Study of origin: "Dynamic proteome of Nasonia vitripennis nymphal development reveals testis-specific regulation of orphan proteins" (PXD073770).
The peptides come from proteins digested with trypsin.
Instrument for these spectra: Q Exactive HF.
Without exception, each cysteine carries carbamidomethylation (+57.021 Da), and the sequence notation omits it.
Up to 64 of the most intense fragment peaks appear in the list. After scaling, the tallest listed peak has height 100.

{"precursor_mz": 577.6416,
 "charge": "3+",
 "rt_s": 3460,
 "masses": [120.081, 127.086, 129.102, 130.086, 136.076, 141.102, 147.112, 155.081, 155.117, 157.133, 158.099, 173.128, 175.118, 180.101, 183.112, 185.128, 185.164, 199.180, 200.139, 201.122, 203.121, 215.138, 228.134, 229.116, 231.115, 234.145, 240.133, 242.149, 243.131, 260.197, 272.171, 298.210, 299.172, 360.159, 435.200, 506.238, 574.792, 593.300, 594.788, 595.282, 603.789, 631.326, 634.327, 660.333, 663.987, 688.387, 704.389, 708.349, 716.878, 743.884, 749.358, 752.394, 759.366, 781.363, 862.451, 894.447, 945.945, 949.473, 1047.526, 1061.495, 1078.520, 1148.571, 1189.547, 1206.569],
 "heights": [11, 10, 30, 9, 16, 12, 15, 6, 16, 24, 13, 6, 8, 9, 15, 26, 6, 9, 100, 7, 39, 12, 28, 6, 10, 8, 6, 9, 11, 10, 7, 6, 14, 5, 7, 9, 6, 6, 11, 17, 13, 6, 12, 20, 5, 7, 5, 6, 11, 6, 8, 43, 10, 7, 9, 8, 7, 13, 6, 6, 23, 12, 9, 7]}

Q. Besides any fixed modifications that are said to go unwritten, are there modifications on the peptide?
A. No modifications to list.

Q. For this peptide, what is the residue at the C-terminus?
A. K (lysine).

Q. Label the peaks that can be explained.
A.
129.10	y1-H2O
130.09	y1-NH3
147.11	y1
157.13	int. IA-CO
173.13	int. SL-CO
183.11	int. SL-H2O
185.13	int. IA
200.14	a2
201.12	int. SL
228.13	b2
229.12	int. LD
242.15	int. LQ
298.21	int. IAL
299.17	b3
435.20	y3
506.24	y4
594.79	y10-H2O 2+
595.28	y10-NH3 2+
603.79	y10 2+
634.33	y5
660.33	y11 2+
716.88	y12 2+
743.88	y13-NH3 2+
749.36	y6
752.39	y13 2+
862.45	y7
949.47	y8
1061.50	y9-NH3
1078.52	y9
1189.55	y10-NH3
1206.57	y10

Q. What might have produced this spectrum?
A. NIALLQESLDKACQK (confident, 99%)
Another precursor seems to contribute: MVELITDEVNKSDLK (3+, m/z 578.64): b2 231.12, y2 260.20, b3 360.16, y6 704.39, y9 1047.53, y10 1148.57